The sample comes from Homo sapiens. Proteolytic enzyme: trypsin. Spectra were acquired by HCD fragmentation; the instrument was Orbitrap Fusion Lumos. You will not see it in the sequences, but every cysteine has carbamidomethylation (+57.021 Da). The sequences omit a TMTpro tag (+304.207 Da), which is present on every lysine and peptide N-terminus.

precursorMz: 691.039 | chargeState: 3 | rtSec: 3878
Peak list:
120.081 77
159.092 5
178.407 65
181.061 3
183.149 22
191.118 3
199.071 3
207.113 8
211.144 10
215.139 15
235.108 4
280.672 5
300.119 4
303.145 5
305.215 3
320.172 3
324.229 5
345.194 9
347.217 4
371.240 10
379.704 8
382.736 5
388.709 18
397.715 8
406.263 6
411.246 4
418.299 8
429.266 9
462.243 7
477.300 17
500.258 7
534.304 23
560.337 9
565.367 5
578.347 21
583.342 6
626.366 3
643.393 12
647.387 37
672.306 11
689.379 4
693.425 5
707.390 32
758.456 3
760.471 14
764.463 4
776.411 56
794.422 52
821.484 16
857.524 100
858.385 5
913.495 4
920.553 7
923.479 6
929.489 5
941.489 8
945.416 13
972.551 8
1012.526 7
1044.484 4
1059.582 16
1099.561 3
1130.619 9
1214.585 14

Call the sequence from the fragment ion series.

For the precursor at m/z 691.039 in charge state 3+, the neutral mass is 2070.095 Da.

y ladder, starting at 19.018 for water plus a proton, read from the C-terminus:
y2 215.139: +196.121 = a gap consistent with P + V
y3 371.240: +156.101 = R
y4 534.304: +163.064 = Y
y5 647.387: +113.083 = L/I
y6 760.471: +113.084 = L/I
y7 857.524: +97.053 = P
y8 972.551: +115.027 = D
y9 1059.582: +87.031 = S
y10 1130.619: +71.037 = A
From the last y ion up to MH+: 940.48 = a gap, not read here

b series from the N-terminal end, starting value H+ (1.007):
b1 406.263: +405.256 = T with the terminal +304.21
b2 477.300: +71.037 = A
b3 578.347: +101.047 = T
b4 707.390: +129.043 = E
b5 794.422: +87.032 = S
b6 941.489: +147.067 = F
b7 1012.526: +71.037 = A
b8 1099.561: +87.035 = S
b9 1214.585: +115.024 = D

These steps get as far as TATESFASDPLLYR[196.121 Da], leaving the gaps open. Each L may be isoleucine.

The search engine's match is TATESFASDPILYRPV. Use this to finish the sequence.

- PV: calculated 196.121, observed 196.121
Its calculated mass is 2070.096 Da, and the precursor gives 2070.095.

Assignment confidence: very strong
Peak assignments:
120.081: Imm-F
183.149: int PI-28
207.113: int SF-28
211.144: int PI
215.139: y2
235.108: int SF
300.119: int SDP
305.215: cleaved tag
320.172: int YR
324.229: int PIL
371.240: y3
406.263: b1
429.266: y7^2
477.300: b2
534.304: y4
560.337: b3-18
578.347: b3
643.393: int PILYR
647.387: y5
689.379: b4-18
707.390: b4
760.471: y6
776.411: b5-18
794.422: b5
857.524: y7
913.495: a6
923.479: b6-18
941.489: b6
972.551: y8
1012.526: b7
1059.582: y9
1099.561: b8
1130.619: y10
1214.585: b9